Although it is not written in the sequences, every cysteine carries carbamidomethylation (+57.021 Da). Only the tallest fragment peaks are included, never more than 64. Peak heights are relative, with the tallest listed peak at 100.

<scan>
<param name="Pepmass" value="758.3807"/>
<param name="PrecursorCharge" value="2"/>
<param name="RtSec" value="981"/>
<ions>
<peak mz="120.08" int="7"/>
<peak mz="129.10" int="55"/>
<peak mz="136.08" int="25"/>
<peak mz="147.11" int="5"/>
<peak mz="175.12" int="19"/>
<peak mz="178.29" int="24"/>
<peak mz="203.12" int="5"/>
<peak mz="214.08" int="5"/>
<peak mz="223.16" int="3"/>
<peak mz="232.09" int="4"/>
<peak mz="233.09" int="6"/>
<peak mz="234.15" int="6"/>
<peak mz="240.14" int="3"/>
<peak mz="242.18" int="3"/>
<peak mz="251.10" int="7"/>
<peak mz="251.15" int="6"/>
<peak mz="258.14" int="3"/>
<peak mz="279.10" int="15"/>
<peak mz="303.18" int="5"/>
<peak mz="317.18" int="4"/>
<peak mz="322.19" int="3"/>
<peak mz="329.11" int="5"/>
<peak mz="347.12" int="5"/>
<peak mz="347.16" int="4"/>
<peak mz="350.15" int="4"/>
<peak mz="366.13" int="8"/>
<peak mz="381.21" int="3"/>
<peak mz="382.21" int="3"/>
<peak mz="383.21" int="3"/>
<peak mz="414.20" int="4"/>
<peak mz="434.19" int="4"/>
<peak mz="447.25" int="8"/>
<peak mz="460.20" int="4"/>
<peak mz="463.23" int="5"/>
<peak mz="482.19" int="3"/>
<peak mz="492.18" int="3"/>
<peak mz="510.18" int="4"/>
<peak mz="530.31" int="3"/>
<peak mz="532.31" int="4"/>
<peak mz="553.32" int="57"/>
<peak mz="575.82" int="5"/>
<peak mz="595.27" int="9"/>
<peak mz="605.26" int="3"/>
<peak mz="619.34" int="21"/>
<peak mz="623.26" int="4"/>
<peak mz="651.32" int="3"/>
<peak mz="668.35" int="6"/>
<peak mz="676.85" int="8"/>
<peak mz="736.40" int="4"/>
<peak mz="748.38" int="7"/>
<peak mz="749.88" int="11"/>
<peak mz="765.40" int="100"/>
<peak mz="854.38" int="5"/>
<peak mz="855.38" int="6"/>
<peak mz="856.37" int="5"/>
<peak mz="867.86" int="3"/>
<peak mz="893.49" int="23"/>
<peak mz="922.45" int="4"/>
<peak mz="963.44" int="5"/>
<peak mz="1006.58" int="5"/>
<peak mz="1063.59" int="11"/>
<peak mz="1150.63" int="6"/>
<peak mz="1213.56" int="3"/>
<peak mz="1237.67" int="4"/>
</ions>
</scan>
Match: YDSSGLKPDHIQR
ID confidence: 99%
Next best: n/a
PTMs: none | Chemical formula: C65H102N20O22 | Theoretical neutral mass: 1514.7478 Da | Error: -0.6 ppm | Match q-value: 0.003 | Source protein: Piwi-like protein 1 (Piwil1, Q9JMB7) | Protein positions: 799-811 | Species: Mus musculus | Neutral mass: 1514.747 Da | Cleavage: one end was not made by the enzyme
Peak assignments: 136.08 = immonium Y; 175.12 = y1+; 214.08 = internal SSG-H2O; 223.16 = internal HI-CO; 232.09 = internal SSG; 240.14 = internal SGL-H2O; 242.18 = internal LK; 251.10 = a2+; 251.15 = internal HI; 258.14 = internal SGL; 279.10 = b2+; 303.18 = y2+; 347.12 = internal DSSG; 350.15 = internal PDH; 366.13 = b3+; 383.21 = y6++; 447.25 = y7++; 482.19 = a5+; 492.18 = b5-H2O+; 510.18 = b5+; 532.31 = y9++; 553.32 = y4+; 575.82 = y10++; 595.27 = a6+; 605.26 = b6-H2O+; 619.34 = y11++; 623.26 = b6+; 651.32 = y5-NH3+; 668.35 = y5+; 676.85 = y12++; 748.38 = y6-NH3+; 749.88 = p-NH3++; 765.40 = y6+; 893.49 = y7+; 963.44 = b9+; 1006.58 = y8+; 1063.59 = y9+; 1150.63 = y10+; 1237.67 = y11+

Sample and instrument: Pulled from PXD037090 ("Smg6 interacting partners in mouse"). Sample organism: Mus musculus. Sample conditions: material: chromatoid body from testis; genotype: control (Smg6 floxed, Ngn3-Cre negative); extract: DDX4 immunoprecipitation (chromatoid body isolation). The protein sample was treated with trypsin for digestion. Which instrument and fragmentation? LTQ Orbitrap Elite and HCD.